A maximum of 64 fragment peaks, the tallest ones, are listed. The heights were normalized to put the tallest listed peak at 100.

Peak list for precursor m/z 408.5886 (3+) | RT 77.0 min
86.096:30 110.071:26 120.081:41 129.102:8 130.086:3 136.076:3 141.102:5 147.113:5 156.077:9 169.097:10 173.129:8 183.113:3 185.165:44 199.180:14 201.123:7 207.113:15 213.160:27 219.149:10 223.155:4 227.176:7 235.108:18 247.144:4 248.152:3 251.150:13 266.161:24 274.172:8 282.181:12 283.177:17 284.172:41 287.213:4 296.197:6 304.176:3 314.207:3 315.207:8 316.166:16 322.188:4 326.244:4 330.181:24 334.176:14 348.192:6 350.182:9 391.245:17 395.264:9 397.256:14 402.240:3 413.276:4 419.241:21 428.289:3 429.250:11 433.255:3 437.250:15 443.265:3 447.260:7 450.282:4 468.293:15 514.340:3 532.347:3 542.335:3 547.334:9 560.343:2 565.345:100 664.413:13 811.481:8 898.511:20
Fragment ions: y1 = 147.113, y2 = 284.172, y3 = 397.256, y4 = 468.293, y5 = 565.345, y5++ = 283.177, y6 = 664.413, y7 = 811.481, y8 = 898.511, b2 = 213.160, b3 = 326.244, b4 = 413.276, b5 = 560.343, y1-H2O = 129.102, y1-NH3 = 130.086, y2-H2O = 266.161, y4-H2O = 450.282, b4-H2O = 395.264, b5-H2O = 542.335, a2 = 185.165, a5 = 532.347, PA-CO internal = 141.102, PA internal = 169.097, LS-CO internal = 173.129, LS-H2O internal = 183.113, LL-CO internal = 199.180, LS internal = 201.123, SF-CO internal = 207.113, FV-CO internal = 219.149, LH-CO internal = 223.155, LL internal = 227.176, SF internal = 235.108, FV internal = 247.144, LH internal = 251.150, PAL internal = 282.181, LLS-H2O internal = 296.197, LLS internal = 314.207, SFV-H2O internal = 316.166, ALH internal = 322.188, LSF-H2O internal = 330.181, SFV internal = 334.176, LSF internal = 348.192, PALH internal = 419.241, LSFV internal = 447.260, immonium L/I = 86.096, immonium H = 110.071, immonium F = 120.081
Leading candidate: VLLSFVPALHK
Confidence in the match: near certain
Mass error: +0.2 ppm
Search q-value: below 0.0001

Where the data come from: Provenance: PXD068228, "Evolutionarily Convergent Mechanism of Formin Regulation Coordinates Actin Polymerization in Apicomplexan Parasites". The sample analysed here came from Toxoplasma gondii ME49. Sample conditions: strain: ME49; extract: in-gel tryptic digest. Proteins were digested with trypsin. Analysis was carried out on Orbitrap Eclipse.